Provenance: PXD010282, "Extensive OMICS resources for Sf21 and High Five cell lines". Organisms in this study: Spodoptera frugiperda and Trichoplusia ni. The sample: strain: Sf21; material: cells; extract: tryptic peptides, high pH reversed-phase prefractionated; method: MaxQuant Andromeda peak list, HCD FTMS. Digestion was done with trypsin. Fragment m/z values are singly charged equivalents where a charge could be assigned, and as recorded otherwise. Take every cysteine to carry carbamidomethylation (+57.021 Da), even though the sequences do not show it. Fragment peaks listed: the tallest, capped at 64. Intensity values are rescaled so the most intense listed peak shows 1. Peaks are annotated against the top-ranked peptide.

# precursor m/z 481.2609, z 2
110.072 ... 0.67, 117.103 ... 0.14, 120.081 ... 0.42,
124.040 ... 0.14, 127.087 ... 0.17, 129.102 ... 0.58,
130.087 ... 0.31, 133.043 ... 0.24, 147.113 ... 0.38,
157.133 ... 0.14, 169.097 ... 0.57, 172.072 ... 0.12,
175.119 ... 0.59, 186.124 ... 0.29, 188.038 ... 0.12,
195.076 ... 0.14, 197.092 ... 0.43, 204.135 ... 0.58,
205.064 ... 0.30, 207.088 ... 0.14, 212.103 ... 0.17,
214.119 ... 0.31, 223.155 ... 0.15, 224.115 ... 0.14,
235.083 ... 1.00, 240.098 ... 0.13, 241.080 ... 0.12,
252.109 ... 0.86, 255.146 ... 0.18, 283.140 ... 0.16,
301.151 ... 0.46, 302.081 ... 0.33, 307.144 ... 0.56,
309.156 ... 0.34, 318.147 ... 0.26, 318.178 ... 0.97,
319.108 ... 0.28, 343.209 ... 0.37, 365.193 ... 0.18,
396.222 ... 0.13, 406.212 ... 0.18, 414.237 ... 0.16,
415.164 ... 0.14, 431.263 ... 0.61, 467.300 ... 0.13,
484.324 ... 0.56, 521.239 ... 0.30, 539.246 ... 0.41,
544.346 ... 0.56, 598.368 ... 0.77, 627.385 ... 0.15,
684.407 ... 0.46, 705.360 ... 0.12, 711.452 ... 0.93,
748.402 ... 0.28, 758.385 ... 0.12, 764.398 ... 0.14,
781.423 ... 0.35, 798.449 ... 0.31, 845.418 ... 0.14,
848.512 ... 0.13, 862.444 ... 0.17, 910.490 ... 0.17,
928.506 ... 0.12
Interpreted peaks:
147.113: y1 +K
204.135: y2 +G
318.178: y3 +N
431.263: y4 +L
544.346: y5 +L
748.402: y7 +GM[Oxidation]
862.444: y8 +N
214.119: b2 +VN
758.385: b7
129.102: y1-H2O
130.087: y1-NH3
301.151: y3-NH3
414.237: y4-NH3
627.385: y6-CH4SO
684.407: y7-CH4SO
798.449: y8-CH4SO
845.418: y8-NH3
197.092: b2-NH3
186.124: a2
318.147: internal GM[Oxidation]L
319.108: internal NGM[Oxidation]
Rank 1: VNGM[Oxidation]LLNGK
How sure: 0.99
Molecular formula: C40H72N12O13S | Monoisotopic mass: 960.5063 Da | Precursor mass error: +1.0 ppm | Share of listed intensity explained: 37% | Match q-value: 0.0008